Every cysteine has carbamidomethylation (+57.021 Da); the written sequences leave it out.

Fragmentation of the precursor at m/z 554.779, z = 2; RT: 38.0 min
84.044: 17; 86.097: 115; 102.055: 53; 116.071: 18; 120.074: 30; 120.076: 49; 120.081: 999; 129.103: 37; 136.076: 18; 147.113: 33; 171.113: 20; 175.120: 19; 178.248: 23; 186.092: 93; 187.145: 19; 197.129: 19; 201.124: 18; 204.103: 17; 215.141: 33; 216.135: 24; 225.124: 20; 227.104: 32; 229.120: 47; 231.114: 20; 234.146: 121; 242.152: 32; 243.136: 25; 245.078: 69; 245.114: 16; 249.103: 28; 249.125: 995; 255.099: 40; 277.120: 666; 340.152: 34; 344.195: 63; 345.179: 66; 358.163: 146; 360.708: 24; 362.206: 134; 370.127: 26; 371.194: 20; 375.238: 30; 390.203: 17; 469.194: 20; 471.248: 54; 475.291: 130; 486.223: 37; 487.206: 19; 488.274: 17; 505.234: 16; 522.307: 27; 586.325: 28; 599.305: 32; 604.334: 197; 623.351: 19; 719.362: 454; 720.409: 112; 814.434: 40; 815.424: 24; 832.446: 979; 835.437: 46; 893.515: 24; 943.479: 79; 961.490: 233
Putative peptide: FELDELQSK (firm, 99%)
Theoretical neutral mass: 1107.5448 Da
Share of listed intensity explained: 88%
Bonds covered: 8 of 8
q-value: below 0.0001
Observed mass: 1107.543 Da
Order not shown by the fragments: none
Fragment annotation: 84.044 = imm(E-H2O), 86.097 = imm(L/I), 102.055 = imm(E), 120.081 = imm(F), 129.103 = y1-H2O, 147.113 = y1, 201.124 = int. LD-CO, 215.141 = int. EL-CO, 216.135 = y2-H2O, 225.124 = int. EL-H2O, 229.120 = int. LD, 234.146 = y2, 242.152 = int. LQ, 243.136 = int. EL, 245.078 = int. DE, 249.125 = a2, 277.120 = b2, 340.152 = int. ELD-H2O, 344.195 = y3-H2O, 345.179 = y3-NH3, 358.163 = int. ELD, 362.206 = y3, 371.194 = int. ELQ, 390.203 = b3, 471.248 = int. LDEL, 475.291 = y4, 486.223 = int. DELQ, 487.206 = int. ELDE, 505.234 = b4, 586.325 = y5-H2O, 604.334 = y5, 719.362 = y6, 814.434 = y7-H2O, 815.424 = y7-NH3, 832.446 = y7, 943.479 = y8-H2O, 961.490 = y8

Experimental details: Source organism: Prevotella intermedia ATCC 25611 = DSM 20706. Recorded for this sample: strain: ATCC 25611. Protein digestion was performed with trypsin. The data come from Orbitrap Fusion Lumos.